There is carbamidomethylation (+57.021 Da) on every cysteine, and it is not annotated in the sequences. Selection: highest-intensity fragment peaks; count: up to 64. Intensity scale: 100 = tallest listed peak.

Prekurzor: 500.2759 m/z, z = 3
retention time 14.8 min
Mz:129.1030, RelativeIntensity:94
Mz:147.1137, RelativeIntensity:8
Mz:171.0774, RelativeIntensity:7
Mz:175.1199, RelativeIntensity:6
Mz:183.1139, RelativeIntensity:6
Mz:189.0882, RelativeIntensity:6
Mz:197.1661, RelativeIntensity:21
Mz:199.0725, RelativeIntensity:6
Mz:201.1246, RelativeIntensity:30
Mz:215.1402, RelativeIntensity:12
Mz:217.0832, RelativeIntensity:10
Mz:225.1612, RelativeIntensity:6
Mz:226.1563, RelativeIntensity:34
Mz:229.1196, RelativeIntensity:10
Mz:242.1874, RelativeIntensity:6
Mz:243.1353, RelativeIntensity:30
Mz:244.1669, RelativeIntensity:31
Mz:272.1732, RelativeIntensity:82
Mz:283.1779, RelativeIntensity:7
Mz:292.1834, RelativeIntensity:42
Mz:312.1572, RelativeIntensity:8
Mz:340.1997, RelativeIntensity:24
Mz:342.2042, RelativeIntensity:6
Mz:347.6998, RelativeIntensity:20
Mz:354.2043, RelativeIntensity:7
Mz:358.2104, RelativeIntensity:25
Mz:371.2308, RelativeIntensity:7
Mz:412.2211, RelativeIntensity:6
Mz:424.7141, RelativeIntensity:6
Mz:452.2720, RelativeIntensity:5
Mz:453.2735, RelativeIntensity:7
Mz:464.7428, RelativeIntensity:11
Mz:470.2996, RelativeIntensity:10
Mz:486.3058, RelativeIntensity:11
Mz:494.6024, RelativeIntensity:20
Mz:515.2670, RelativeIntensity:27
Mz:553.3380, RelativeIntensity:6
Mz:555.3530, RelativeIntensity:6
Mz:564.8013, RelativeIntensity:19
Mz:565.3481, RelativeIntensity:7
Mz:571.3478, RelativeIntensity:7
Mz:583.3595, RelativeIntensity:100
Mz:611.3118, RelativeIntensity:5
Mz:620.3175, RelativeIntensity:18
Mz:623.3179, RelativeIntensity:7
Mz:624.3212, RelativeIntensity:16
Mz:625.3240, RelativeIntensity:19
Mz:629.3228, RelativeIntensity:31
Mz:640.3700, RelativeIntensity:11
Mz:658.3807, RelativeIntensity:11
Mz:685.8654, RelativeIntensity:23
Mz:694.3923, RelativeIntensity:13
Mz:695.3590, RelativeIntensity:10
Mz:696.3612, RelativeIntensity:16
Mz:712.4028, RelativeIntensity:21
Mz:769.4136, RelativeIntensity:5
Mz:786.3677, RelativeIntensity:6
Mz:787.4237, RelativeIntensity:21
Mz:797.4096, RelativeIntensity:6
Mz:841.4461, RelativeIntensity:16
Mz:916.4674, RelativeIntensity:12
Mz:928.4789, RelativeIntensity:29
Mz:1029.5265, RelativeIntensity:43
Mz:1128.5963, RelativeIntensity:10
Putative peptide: KIEVTSEEPKNPK
Confidence: 99%
Modified residues: none; Formula: C65H111N17O23; Calculated monoisotopic mass: 1497.8039 Da; Error: +1.3 ppm; Share of listed intensity explained: 80%; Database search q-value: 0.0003; Measured neutral mass: 1497.806 Da
Identified fragments: 129.1030 [y1-H2O+] | 147.1137 [y1+] | 171.0774 [internal TS-H2O] | 183.1139 [internal VT-H2O] | 189.0882 [internal TS] | 199.0725 [internal SE-H2O] | 201.1246 [internal VT] | 215.1402 [internal IE-CO] | 217.0832 [internal SE] | 225.1612 [b2-NH3+] | 226.1563 [y2-H2O+] | 229.1196 [internal EV] | 242.1874 [b2+] | 243.1353 [internal IE] | 244.1669 [y2+] | 292.1834 [y5++] | 340.1997 [y3-H2O+] | 342.2042 [internal IEV] | 347.6998 [y6-H2O++] | 354.2043 [b3-NH3+] | 358.2104 [y3+] | 371.2308 [b3+] | 412.2211 [y7-H2O++] | 453.2735 [b4-NH3+] | 464.7428 [y8++] | 470.2996 [b4+] | 486.3058 [y4+] | 494.6024 [precursor-NH3+++] | 515.2670 [y9++] | 553.3380 [b5-H2O+] | 564.8013 [y10++] | 571.3478 [b5+] | 583.3595 [y5+] | 620.3175 [y11-H2O++] | 629.3228 [y11++] | 640.3700 [b6-H2O+] | 658.3807 [b6+] | 685.8654 [y12++] | 694.3923 [y6-H2O+] | 712.4028 [y6+] | 769.4136 [b7-H2O+] | 787.4237 [b7+] | 841.4461 [y7+] | 916.4674 [b8+] | 928.4789 [y8+] | 1029.5265 [y9+] | 1128.5963 [y10+]

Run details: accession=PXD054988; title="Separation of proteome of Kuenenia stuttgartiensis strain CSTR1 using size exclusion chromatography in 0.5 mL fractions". Taxonomy: Candidatus Kuenenia stuttgartensis. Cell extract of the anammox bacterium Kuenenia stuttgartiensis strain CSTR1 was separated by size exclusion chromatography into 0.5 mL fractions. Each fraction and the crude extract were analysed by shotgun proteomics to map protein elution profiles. Sample conditions: run type: fraction series; strain: CSTR1; material: cell extract; extract: size exclusion fraction F3 (0.5 mL); fraction: F3. The sample was digested using trypsin. Spectra from Orbitrap Fusion, fragmentation method HCD.